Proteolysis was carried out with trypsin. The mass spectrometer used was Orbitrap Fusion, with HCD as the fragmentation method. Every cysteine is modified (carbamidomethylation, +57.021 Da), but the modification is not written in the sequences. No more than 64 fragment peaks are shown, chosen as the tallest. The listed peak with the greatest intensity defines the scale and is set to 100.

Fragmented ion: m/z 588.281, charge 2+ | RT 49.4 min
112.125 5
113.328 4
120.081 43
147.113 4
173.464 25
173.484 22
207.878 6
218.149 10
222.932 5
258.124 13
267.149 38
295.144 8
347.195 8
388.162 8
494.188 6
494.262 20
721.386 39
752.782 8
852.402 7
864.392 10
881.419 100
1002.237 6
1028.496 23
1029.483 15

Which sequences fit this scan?
FFCNLFEAK (confident, 99%)

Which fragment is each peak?
120.08 -> immonium F, 147.11 -> y1, 218.15 -> y2, 267.15 -> a2, 295.14 -> b2, 347.20 -> y3, 494.26 -> y4, 721.39 -> y6, 864.39 -> y7-NH3, 881.42 -> y7, 1028.50 -> y8

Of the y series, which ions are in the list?
y1, y2, y3, y4, y6, y7 and y8.